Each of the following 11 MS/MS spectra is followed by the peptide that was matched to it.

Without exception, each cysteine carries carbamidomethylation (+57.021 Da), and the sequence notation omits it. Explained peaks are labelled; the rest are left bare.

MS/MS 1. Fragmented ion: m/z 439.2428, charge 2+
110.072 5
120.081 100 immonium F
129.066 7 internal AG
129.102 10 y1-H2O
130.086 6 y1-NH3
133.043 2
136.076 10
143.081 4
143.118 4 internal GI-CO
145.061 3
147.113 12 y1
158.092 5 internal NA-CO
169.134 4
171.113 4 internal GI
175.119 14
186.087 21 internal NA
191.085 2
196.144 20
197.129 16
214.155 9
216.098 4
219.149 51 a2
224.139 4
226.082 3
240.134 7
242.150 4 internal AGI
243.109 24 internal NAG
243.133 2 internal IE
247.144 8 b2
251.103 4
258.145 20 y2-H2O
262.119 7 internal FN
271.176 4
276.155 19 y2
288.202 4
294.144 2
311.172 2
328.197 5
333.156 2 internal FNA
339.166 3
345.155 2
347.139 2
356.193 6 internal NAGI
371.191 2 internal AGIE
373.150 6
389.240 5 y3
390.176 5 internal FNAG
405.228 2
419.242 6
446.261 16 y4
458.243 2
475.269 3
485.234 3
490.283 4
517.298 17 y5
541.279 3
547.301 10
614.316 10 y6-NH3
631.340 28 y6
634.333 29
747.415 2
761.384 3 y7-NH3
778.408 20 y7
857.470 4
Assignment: VFNAGIEK (confidence 99%)
Molecular formula: C40H64N10O12 | Error: +0.6 ppm

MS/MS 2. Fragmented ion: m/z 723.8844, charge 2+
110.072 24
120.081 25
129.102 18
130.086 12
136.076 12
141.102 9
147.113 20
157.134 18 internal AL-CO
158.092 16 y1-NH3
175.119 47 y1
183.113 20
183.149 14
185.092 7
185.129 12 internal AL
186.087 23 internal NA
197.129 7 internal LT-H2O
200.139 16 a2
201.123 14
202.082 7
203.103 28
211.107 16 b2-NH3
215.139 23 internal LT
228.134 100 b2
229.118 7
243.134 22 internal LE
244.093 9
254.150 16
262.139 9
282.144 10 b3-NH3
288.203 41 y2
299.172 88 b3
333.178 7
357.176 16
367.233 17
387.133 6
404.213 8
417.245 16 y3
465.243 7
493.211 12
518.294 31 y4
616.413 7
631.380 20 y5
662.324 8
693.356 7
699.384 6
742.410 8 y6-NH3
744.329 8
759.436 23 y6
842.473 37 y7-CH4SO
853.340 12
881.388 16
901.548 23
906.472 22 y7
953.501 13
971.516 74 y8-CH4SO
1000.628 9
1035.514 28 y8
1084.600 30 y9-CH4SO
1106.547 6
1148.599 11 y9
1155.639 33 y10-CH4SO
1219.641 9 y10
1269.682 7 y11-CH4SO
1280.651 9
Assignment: INALEM(+15.99)QLTELR (confidence 99%)
Molecular formula: C61H107N17O21S | Error: -0.4 ppm

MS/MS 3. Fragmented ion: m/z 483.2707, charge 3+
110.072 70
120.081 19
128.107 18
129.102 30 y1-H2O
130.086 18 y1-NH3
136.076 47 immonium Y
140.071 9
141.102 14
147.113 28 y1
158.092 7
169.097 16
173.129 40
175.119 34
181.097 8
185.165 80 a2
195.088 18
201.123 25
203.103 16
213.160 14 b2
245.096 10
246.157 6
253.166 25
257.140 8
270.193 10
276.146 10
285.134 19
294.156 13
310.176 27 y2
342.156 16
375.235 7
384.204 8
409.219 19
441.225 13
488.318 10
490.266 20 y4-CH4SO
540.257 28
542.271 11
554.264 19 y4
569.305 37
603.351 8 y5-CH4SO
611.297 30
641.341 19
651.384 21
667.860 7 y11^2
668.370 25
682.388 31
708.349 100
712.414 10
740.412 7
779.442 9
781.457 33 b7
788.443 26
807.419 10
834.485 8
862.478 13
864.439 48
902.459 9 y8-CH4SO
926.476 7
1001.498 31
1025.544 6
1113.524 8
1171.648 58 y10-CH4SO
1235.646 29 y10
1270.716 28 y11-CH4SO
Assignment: LVIRPSDLPM(+15.99)YK (confidence 99%)
Molecular formula: C66H110N16O18S | Error: -0.1 ppm

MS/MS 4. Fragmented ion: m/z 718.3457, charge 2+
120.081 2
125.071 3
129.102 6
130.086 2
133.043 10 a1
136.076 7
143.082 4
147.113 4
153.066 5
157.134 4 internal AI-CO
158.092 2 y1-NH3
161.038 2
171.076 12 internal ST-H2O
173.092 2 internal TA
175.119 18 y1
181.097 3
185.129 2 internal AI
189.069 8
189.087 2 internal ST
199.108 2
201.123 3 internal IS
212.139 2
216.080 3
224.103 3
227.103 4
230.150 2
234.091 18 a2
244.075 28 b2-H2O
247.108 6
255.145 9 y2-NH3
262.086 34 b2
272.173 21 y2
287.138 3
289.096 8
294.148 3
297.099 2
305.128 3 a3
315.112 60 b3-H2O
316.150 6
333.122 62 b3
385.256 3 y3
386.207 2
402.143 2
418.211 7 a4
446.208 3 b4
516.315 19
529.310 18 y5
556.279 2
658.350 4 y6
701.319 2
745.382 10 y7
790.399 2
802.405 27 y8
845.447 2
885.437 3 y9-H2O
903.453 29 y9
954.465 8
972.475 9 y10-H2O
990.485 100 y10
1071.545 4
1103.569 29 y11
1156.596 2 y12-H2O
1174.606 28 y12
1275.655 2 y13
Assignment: CTAISTGSEGSIPR (confidence 99%)
Molecular formula: C57H98N18O23S | Error: -0.3 ppm

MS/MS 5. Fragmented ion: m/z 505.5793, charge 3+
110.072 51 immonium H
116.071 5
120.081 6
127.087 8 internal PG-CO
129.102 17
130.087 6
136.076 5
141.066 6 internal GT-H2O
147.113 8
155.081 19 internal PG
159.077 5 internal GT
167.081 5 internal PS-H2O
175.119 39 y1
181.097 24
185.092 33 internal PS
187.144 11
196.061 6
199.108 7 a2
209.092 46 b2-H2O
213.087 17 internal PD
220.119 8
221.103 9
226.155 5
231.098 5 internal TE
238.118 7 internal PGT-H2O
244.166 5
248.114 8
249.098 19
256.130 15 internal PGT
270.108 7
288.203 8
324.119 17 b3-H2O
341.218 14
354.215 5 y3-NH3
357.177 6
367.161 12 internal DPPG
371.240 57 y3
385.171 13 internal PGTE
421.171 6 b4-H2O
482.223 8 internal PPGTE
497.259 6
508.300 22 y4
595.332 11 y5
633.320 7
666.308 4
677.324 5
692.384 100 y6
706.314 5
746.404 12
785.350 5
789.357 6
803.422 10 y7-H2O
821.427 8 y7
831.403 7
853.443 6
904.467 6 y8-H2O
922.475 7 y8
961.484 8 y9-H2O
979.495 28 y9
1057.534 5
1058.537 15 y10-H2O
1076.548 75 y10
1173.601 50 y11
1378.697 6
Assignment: EPDPPGTEPSHPVR (confidence 99%)
Molecular formula: C65H99N19O23 | Error: -0.0 ppm

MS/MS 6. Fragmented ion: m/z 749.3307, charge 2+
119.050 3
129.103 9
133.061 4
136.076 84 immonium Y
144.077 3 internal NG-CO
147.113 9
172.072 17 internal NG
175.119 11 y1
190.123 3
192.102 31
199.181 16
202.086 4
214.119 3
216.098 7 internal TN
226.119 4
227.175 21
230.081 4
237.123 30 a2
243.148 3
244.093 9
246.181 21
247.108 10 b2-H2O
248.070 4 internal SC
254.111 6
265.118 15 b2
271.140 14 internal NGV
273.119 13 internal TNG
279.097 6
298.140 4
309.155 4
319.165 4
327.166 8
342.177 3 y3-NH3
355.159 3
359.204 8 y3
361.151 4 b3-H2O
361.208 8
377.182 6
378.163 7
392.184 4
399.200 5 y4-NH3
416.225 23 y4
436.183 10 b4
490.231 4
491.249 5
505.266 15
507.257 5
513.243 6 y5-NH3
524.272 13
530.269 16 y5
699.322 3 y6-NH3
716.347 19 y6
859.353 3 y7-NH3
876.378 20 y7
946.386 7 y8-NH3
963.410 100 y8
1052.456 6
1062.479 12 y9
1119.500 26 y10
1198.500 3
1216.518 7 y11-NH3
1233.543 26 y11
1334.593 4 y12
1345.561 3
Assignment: YTNGVSCWNGPSR (confidence 99%)
Molecular formula: C63H92N20O21S | Error: +0.1 ppm | Protein match: Glucosidase 2 subunit beta (LOC118269710, A0A2H1VSG9) | Protein positions: 464-476

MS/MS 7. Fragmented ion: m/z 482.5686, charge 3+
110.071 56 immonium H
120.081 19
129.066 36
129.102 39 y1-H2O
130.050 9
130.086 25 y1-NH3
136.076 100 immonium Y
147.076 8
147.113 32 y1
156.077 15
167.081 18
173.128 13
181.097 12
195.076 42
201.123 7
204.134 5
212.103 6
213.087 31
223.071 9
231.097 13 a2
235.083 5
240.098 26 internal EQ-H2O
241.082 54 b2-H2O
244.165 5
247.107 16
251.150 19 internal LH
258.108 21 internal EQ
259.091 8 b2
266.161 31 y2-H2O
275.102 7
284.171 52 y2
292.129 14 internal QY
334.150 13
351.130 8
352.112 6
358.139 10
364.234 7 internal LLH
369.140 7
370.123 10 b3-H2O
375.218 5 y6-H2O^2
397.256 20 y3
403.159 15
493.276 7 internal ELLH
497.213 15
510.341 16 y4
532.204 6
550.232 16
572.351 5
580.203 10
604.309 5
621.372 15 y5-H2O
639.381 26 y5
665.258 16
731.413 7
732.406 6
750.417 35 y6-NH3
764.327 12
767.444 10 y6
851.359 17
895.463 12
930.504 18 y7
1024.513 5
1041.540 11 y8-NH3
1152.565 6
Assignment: EEEQYQELLHK (confidence 99%)
Molecular formula: C63H96N16O23 | Error: +0.4 ppm

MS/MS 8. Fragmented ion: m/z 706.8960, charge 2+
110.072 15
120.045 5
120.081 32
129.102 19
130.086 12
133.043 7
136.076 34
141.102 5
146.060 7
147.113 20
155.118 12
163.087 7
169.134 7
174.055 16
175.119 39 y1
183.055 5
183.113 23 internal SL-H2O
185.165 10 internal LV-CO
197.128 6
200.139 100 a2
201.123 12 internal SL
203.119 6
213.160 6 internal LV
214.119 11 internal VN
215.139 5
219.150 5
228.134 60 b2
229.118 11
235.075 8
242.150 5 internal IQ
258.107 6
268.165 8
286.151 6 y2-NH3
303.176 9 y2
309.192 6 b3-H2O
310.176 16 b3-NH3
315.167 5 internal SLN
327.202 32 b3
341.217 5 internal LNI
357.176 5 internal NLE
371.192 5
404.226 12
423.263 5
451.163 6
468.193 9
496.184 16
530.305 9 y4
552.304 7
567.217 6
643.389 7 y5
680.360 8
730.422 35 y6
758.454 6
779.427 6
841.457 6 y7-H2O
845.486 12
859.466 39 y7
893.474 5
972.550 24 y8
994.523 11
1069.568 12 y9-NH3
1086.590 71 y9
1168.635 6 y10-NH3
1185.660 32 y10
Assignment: NLVNLESLNIQR (confidence 99%)
Molecular formula: C60H105N19O20 | Error: -0.6 ppm | Protein match: F-box/LRR-repeat protein 14 (LOC118274513, A0A2H1WLY3) | Protein positions: 305-316

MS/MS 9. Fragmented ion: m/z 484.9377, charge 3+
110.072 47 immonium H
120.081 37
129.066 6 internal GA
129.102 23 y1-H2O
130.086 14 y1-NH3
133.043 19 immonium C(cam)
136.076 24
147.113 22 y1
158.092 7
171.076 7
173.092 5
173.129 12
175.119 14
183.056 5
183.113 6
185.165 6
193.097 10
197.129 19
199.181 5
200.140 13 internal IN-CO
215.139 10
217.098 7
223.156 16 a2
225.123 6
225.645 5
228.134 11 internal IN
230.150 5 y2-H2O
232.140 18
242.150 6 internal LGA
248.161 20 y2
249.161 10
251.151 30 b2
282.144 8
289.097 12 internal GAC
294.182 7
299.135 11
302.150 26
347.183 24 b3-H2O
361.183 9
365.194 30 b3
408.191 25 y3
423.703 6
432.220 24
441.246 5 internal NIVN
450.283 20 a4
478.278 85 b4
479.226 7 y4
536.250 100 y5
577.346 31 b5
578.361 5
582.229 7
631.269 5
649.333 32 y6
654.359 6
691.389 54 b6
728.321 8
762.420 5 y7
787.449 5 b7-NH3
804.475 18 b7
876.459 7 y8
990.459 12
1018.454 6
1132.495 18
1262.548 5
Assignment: HINIVNLLGACTK (confidence 99%)
Molecular formula: C63H109N19O18S | Error: -0.4 ppm

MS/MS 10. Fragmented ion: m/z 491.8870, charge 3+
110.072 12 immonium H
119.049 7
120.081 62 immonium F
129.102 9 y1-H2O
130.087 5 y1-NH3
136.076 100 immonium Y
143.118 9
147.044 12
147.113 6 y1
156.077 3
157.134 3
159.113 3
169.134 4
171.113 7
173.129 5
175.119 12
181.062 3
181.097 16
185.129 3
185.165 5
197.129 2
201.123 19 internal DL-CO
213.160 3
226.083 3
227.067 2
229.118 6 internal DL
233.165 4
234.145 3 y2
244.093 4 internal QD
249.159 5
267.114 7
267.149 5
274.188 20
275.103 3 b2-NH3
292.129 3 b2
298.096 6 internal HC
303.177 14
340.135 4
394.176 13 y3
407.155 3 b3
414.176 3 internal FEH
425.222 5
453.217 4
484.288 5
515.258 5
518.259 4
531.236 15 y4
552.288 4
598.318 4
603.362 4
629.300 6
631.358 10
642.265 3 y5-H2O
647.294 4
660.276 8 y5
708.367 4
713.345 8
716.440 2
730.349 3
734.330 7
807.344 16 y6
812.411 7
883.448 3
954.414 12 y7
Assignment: YQDLFFEHCSK (confidence 99%)
Molecular formula: C67H92N16O20S | Error: -0.2 ppm

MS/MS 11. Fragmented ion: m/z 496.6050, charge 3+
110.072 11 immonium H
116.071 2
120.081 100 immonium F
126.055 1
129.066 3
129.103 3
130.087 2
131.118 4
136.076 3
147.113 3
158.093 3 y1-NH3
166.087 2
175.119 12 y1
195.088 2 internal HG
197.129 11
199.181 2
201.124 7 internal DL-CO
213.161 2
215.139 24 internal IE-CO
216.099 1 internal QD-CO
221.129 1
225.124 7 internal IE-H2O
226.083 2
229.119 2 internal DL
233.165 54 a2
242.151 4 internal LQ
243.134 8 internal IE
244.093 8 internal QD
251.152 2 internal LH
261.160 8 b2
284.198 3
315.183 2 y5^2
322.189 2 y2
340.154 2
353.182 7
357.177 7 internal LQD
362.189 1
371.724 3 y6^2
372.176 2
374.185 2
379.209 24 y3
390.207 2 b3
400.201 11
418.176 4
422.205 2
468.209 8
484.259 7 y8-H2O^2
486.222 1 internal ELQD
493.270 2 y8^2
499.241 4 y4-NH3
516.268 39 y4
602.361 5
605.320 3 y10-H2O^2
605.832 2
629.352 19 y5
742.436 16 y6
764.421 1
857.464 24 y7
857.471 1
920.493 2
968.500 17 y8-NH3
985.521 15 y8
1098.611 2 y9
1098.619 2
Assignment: FIELQDLLHGFR (confidence 99%)
Molecular formula: C70H106N18O18 | Error: -0.1 ppm

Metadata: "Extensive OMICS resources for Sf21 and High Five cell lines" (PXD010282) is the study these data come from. Organisms in this study: Spodoptera frugiperda and Trichoplusia ni. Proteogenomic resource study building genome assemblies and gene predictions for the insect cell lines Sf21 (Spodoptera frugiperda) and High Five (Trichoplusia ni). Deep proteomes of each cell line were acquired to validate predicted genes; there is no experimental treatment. Digested with trypsin. Fragment m/z values are singly charged equivalents where a charge could be assigned, and as recorded otherwise.